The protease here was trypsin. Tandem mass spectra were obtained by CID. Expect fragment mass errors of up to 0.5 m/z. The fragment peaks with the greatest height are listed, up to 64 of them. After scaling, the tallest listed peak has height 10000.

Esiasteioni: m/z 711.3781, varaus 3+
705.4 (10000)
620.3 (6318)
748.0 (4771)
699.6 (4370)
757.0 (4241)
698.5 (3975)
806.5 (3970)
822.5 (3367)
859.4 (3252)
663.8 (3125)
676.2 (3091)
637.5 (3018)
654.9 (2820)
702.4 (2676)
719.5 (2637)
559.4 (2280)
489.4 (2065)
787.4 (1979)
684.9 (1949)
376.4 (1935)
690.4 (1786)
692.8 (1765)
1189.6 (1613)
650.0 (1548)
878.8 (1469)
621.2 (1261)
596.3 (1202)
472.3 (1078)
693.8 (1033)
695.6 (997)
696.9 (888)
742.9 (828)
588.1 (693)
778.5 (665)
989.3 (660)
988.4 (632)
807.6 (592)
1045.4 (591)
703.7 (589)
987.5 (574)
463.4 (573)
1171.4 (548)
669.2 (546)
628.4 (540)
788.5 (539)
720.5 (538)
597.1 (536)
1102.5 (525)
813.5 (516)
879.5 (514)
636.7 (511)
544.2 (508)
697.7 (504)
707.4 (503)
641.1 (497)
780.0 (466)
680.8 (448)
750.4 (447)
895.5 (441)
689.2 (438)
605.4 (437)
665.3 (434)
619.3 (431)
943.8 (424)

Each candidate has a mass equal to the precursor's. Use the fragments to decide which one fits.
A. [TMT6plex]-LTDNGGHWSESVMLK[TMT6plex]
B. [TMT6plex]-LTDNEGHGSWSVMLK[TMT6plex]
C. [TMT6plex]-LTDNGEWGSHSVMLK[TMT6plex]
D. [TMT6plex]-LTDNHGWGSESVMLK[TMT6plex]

It is C, [TMT6plex]-LTDNGEWGSHSVMLK[TMT6plex]. Count of matched b and y ions: 13 for A, 15 for B, 21 for C and 13 for D.

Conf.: confident, 99%
Fragment assignments: 376.4 (y_1) | 472.3 (y_6^2+ or y_2-17) | 489.4 (y_2) | 544.2 (y_8^2+) | 559.4 (b_3) | 620.3 (y_3) | 621.2 (y_3 iso1) | 637.5 (y_9^2+) | 654.9 (b_10-18^2+) | 663.8 (b_10^2+) | 692.8 (y_10-18^2+) | 698.5 (b_11-18^2+) | 705.4 (prec-18^3+) | 707.4 (b_11^2+) | 719.5 (y_4) | 720.5 (y_4 iso1) | 748.0 (b_12-18^2+) | 757.0 (b_12^2+) | 787.4 (y_12^2+) | 806.5 (y_5) | 807.6 (y_5 iso1) | 822.5 (b_13^2+) | 859.4 (b_6) | 878.8 (b_14^2+) | 895.5 (y_14^2+) | 1045.4 (b_7) | 1102.5 (b_8) | 1189.6 (b_9)